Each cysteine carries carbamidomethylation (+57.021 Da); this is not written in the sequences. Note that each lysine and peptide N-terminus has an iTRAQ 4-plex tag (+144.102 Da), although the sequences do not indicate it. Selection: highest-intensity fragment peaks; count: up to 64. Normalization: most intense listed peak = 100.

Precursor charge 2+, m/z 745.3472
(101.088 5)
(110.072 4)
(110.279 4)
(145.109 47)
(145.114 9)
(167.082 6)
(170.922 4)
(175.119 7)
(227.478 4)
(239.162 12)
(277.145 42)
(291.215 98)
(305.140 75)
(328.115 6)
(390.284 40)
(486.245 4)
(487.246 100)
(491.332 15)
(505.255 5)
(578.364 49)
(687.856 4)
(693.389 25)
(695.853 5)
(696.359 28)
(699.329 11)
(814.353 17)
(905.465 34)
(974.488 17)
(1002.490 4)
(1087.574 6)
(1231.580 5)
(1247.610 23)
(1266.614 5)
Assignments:
| m/z | ion |
|---|---|
| 291.215 | y1+ |
| 390.284 | y2+ |
| 491.332 | y3+ |
| 578.364 | y4+ |
| 693.389 | y5+ |
| 905.465 | y7+ |
| 305.140 | b1+ |
| 974.488 | y8-H3PO4+ |
| 1087.574 | y9-H3PO4+ |
| 487.246 | b3-H3PO4+ |
| 699.329 | b5-H3PO4+ |
| 814.353 | b6-H3PO4+ |
| 277.145 | a1+ |
| 696.359 | precursor-H3PO4++ |
| 328.115 | PDD internal |
| 145.109 | tag ion |
Likeliest peptide: CLS(ph)PDDSTVK (confidence 99%)
Elemental formula: C53[13C]6H101N14[15N]2O24PS; Calculated monoisotopic mass: 1488.6775 Da; Mass error: +1.6 ppm; Backbone bonds with an ion: 7 of 9; Source protein: Microtubule-associated protein 1A (Map1a, Q9QYR6); Protein positions: 979-988; Species: Mus musculus; Precursor neutral mass: 1488.680 Da; Order not fixed by the main ion series: L2-S3, P4-D5

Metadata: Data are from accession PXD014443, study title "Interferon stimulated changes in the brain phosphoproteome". Organism: Mus musculus. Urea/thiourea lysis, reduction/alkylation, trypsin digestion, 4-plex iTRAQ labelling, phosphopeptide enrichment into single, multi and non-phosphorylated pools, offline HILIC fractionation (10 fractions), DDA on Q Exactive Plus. The sample: material: primary astrocytes; extract: singly phosphorylated peptides; fraction: 2. Protease for the digest: trypsin.